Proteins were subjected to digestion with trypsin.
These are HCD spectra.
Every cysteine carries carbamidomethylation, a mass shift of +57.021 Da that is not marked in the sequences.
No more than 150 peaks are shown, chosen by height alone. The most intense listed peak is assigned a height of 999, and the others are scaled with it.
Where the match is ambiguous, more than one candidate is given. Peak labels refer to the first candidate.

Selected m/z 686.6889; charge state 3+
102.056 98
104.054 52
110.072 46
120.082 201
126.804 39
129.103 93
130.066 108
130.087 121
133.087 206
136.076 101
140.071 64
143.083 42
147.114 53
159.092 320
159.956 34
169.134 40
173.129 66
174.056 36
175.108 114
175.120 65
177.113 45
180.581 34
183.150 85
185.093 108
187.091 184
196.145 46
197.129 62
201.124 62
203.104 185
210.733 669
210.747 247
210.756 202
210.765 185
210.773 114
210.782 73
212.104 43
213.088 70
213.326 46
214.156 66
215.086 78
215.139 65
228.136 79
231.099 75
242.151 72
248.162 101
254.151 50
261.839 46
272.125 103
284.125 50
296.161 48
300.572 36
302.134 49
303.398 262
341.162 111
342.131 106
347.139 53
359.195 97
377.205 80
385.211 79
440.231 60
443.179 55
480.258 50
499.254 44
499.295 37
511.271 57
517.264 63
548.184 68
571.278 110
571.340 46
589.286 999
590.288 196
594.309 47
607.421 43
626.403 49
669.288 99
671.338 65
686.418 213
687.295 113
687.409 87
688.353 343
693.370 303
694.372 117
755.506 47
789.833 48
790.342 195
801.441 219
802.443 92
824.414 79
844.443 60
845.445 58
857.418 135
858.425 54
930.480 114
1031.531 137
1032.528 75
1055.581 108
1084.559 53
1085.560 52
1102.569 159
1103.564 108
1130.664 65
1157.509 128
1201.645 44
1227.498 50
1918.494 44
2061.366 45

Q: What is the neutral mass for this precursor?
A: With 1.00728 as the proton mass, (m/z − 1.00728) × 3 = 2057.045 Da.

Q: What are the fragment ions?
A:
ion	m/z
y1+	147.114
y2+	248.162
y3+	377.205
y5+	589.286
y6+	688.353
y7+	801.441
y8+	930.480
y9+	1031.531
y10+	1102.569
y11+	1201.645
b2+	203.104
b5+	517.264
b7+	671.338
b8+	857.418
y1-H2O+	129.103
y1-NH3+	130.087
y3-H2O+	359.195
y5-H2O+	571.278
y10-H2O+	1084.559
b2-H2O+	185.093
b3-H2O+	272.125
b4-H2O+	385.211
b5-H2O+	499.254
a2+	175.108
internal-ATE-H2O	284.125
internal-ATE	302.134
internal-PGW	341.162
internal-PDE	342.131
internal-PGWV	440.231
internal-PDET	443.179
internal-PGWVA	511.271
immonium E	102.056
immonium W	159.092
y5+ 13C	590.288
y7+ 13C	802.443
b8+ 13C	858.425
y9+ 13C	1032.528
y10-H2O+ 13C	1085.560
y10+ 13C	1103.564

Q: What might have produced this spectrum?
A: {"TTSINPGWVATEIVPDETK": "99%"}

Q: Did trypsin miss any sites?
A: No site was missed.

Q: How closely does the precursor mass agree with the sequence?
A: Referenced to the computed m/z of 686.6845, the error is +6.4 ppm.

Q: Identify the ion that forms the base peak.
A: The annotation at m/z 589.286 is y5+, which stands for the last 5 residues (PDETK), charge 1+.

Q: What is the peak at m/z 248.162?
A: m/z 248.162: y2+, the last 2 residues (TK), charge 1+.